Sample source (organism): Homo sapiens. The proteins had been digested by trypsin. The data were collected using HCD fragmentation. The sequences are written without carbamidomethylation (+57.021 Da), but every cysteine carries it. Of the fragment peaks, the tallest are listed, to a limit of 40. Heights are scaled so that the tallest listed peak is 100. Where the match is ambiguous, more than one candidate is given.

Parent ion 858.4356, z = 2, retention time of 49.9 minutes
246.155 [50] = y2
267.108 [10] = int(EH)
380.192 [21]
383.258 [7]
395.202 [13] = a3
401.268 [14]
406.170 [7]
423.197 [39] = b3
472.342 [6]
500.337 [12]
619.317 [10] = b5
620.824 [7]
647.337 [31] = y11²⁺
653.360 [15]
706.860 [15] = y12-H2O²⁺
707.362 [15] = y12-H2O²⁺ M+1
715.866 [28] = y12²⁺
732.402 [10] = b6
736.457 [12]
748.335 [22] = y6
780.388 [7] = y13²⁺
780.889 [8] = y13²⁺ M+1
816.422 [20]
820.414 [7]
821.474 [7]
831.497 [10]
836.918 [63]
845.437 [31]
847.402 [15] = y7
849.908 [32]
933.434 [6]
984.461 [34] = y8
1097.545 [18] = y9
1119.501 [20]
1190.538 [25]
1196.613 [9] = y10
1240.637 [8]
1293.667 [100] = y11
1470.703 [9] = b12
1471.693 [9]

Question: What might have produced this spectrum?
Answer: (+43.01)-LEHPVLHVSWNDAR
Probability: 0.99
Competing matches: n/a

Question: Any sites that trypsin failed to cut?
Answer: No, none.